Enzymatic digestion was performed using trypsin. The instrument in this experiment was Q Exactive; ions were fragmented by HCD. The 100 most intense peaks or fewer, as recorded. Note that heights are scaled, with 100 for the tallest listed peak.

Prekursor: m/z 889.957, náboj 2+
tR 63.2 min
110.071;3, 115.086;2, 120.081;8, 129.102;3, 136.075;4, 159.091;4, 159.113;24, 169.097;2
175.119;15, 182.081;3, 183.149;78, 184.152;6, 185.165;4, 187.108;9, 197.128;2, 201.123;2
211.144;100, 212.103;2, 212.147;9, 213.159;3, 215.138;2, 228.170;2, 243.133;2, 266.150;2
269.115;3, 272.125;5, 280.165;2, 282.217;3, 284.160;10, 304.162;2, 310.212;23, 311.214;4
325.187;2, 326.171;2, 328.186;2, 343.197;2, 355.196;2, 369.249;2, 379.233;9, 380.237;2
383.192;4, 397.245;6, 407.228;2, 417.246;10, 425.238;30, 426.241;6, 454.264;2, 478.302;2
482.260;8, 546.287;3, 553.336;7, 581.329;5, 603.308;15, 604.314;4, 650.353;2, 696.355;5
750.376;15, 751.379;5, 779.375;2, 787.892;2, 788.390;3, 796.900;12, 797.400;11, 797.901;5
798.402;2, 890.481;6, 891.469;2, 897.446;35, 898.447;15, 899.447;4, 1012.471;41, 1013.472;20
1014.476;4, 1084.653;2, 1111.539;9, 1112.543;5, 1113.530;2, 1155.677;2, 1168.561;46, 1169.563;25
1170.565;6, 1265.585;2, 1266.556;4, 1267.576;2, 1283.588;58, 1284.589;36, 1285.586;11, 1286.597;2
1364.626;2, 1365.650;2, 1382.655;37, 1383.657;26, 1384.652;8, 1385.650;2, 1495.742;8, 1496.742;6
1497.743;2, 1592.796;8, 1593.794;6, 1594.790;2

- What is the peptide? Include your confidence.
  SVPLVDGVDFFGELER (confidence 99%)

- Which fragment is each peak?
  y(1) at 175.12, y(2) at 304.16, y(3) at 417.25, y(4) at 546.29, y(5) at 603.31, y(6) at 750.38, y(7) at 897.45, y(8) at 1012.47, y(9) at 1111.54, y(10) at 1168.56, y(11) at 1283.59, y(12) at 1382.66, y(13) at 1495.74, y(14) at 1592.80, y(14)^2 at 796.90, b(2) at 187.11, b(3) at 284.16, b(4) at 397.25, y(11)-H2O at 1265.59, y(11)-NH3 at 1266.56, y(14)-H2O^2 at 787.89, y(14)-NH3^2 at 788.39, b(2)-H2O at 169.10, b(3)-H2O at 266.15, b(4)-H2O at 379.23, b(5)-H2O at 478.30, b(7)-H2O at 650.35, a(2) at 159.11, a(4) at 369.25, internal-PL-CO at 183.15, internal-LV-CO at 185.17, internal-VP at 197.13, internal-PL at 211.14, internal-LV at 213.16, internal-EL-CO at 215.14, internal-EL at 243.13, internal-VDG at 272.13, internal-VPL at 310.21, internal-LVD at 328.19, internal-PLVD at 425.24, internal-PLVDG at 482.26, internal-PLVDGV at 581.33, immonium F at 120.08, internal-PL-CO iso1 at 184.15, internal-PL iso1 at 212.15, internal-VPL iso1 at 311.21, b(4)-H2O iso1 at 380.24, internal-PLVD iso1 at 426.24, y(5) iso1 at 604.31, y(6) iso1 at 751.38, y(14)^2 iso1 at 797.40, y(14)^2 iso2 at 797.90, y(14)^2 iso3 at 798.40, y(7) iso1 at 898.45, y(7) iso2 at 899.45, y(8) iso1 at 1013.47, y(8) iso2 at 1014.48, y(9) iso1 at 1112.54, y(10) iso1 at 1169.56, y(10) iso2 at 1170.57, y(11) iso1 at 1284.59, y(11) iso2 at 1285.59, y(11) iso3 at 1286.60, y(12) iso1 at 1383.66, y(12) iso2 at 1384.65, y(12) iso3 at 1385.65, y(13) iso1 at 1496.74, y(13) iso2 at 1497.74, y(14) iso1 at 1593.79, y(14) iso2 at 1594.79

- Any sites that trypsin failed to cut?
  No missed cleavages.

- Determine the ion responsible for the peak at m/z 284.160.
  The m/z 284.160 peak is b(3), meaning the first 3 residues (SVP), charge 1+.